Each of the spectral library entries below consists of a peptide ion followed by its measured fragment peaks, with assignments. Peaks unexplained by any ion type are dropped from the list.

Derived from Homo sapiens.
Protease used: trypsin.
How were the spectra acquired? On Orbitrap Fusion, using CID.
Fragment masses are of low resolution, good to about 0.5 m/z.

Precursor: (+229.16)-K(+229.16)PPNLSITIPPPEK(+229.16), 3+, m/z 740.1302
<peaks>
pic 350.20 / 8 [y4^2]
pic 376.30 / 8 [y1]
pic 398.80 / 34 [y5^2]
pic 505.32 / 7 [y2]
pic 548.50 / 6 [b6^2]
pic 559.64 / 6 [a1]
pic 602.45 / 11 [y3]
pic 605.07 / 13 [b7^2]
pic 646.62 / 26 [b8-H2O^2]
pic 655.53 / 43 [b8^2]
pic 699.59 / 12 [y4]
pic 702.87 / 69 [b9-H2O^2]
pic 711.93 / 69 [b9^2]
pic 760.43 / 10 [b10^2]
pic 796.52 / 100 [y5]
pic 797.48 / 42 [y5 iso1]
pic 1422.96 / 12 [b9]
</peaks>
Confidence in the match: 0.99